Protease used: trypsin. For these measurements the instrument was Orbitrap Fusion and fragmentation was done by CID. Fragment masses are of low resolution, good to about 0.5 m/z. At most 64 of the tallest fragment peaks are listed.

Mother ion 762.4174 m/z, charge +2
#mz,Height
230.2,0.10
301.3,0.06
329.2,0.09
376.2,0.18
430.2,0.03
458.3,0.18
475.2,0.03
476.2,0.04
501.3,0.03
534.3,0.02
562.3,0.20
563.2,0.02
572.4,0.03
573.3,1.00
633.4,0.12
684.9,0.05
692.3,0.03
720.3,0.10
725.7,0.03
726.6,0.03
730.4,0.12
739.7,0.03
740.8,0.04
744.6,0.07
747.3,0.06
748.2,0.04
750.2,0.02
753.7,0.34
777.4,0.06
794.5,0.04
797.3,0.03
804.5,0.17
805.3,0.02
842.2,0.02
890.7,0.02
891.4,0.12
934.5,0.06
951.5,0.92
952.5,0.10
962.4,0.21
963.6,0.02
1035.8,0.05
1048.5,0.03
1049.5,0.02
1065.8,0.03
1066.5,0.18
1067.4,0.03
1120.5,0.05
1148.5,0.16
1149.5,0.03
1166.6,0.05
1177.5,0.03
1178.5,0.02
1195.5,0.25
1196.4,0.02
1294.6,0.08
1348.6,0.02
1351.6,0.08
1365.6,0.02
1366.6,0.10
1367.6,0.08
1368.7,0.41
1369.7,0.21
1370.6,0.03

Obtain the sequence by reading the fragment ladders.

Precursor m/z = 762.4174, charge = 2+, neutral mass = 1522.820 Da.

Take water plus a proton (19.018) as the start and read the y series from the C-terminus:
y1 376.2: +357.2 = K(+229.16)
y2 562.3: +186.1 = W
y3 633.4: +71.1 = A
y4 747.3: +113.9 = N
y5 804.5: +57.2 = G
y6 951.5: +147.0 = F
y7 1066.5: +115.0 = D
y8 1195.5: +129.0 = E
Going from the last y ion to the whole peptide (MH+): 328.3 = V with the terminal +229.16

Reading the b ions from the N-terminus, with a proton (1.007) as the start:
b1 329.2: +328.2 = V with the terminal +229.16
b2 458.3: +129.1 = E
b3 573.3: +115.0 = D
b4 720.3: +147.0 = F
b5 777.4: +57.1 = G
b6 891.4: +114.0 = N
b7 962.4: +71.0 = A
b8 1148.5: +186.1 = W
Remaining mass between the last b ion and MH+ - H2O: 357.3 = K(+229.16)

Matched peptide: (+229.16)-VEDFGNAWK(+229.16). Calculated mass: 1522.819 Da.

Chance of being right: 99%
Peak annotations:
301.3	a1
329.2	b1
376.2	y1
430.2	a2
458.3	b2
562.3	y2
563.2	y2 M+1
573.3	b3
633.4	y3
720.3	b4
730.4	y4-NH3
747.3	y4
748.2	y4 M+1
753.7	p-H2O²⁺
777.4	b5
804.5	y5
805.3	y5 M+1
891.4	b6
951.5	y6
952.5	y6 M+1
962.4	b7
963.6	b7 M+1
1048.5	y7-H2O
1066.5	y7
1067.4	y7 M+1
1120.5	a8
1148.5	b8
1149.5	b8 M+1
1177.5	y8-H2O
1195.5	y8
1196.4	y8 M+1